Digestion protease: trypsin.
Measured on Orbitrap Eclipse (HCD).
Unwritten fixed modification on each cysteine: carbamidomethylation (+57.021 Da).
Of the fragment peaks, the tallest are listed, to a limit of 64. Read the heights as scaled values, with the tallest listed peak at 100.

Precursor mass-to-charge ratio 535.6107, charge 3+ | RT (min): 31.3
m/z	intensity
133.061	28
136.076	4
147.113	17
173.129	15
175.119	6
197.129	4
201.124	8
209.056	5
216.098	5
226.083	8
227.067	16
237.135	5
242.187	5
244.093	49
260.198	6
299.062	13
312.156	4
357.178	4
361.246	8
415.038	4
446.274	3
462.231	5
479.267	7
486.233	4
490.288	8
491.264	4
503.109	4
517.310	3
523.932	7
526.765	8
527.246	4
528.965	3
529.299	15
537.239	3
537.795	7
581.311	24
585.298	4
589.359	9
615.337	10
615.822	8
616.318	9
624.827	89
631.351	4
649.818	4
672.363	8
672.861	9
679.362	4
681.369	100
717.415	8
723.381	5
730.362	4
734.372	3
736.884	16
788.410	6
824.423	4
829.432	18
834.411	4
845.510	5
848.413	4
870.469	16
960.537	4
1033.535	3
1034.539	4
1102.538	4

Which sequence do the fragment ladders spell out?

The precursor's neutral mass is 1603.810 Da, given m/z 535.6107 and charge 3+.

y ladder as read from the C-terminus, with water plus a proton (19.018) as the base:
y1 147.113: +128.095 = K
y2 260.198: +113.085 = L/I
y3 361.246: +101.048 = T
y4 490.288: +129.042 = E
y5 589.359: +99.071 = V
y6 717.415: +128.056 = Q
y7 845.510: +128.095 = K
y8 960.537: +115.027 = D
From the final y ion to the whole peptide (MH+): 644.28 = an unread stretch

b series read N-terminus first; origin at a proton (1.007):
b2 244.093: +243.086 = possibly D + Q, or E + N, or G + W
b3 357.178: +113.085 = L/I

Between the cleavages of b 357.178 and y 960.537, by the precursor mass: 288.11 = possibly C(+57.02) + K

These singly charged ions give only part of the sequence: (243.086 Da)L(288.11 Da)DKQVETLK. I and L are not distinguished.

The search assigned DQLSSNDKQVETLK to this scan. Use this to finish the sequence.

243.086 = DQ (calculated 243.086)
288.11 = SSN (calculated 288.107)
The peptide's calculated mass is 1603.805 Da.

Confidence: 0.99
Interpreted peaks:
  147.113 y(1)+
  173.129 int. LS-CO
  201.124 int. LS
  216.098 a(2)+
  226.083 b(2)-H2O+
  227.067 b(2)-NH3+
  237.135 y(4)-NH3++
  242.187 y(2)-H2O+
  244.093 b(2)+
  260.198 y(2)+
  357.178 b(3)+
  361.246 y(3)+
  486.233 int. NDKQ
  490.288 y(4)+
  537.795 y(9)++
  581.311 y(10)++
  589.359 y(5)+
  615.822 y(11)-H2O++
  616.318 y(11)-NH3++
  624.827 y(11)++
  672.363 y(12)-H2O++
  672.861 y(12)-NH3++
  681.369 y(12)++
  717.415 y(6)+
  736.884 y(13)-NH3++
  845.510 y(7)+
  960.537 y(8)+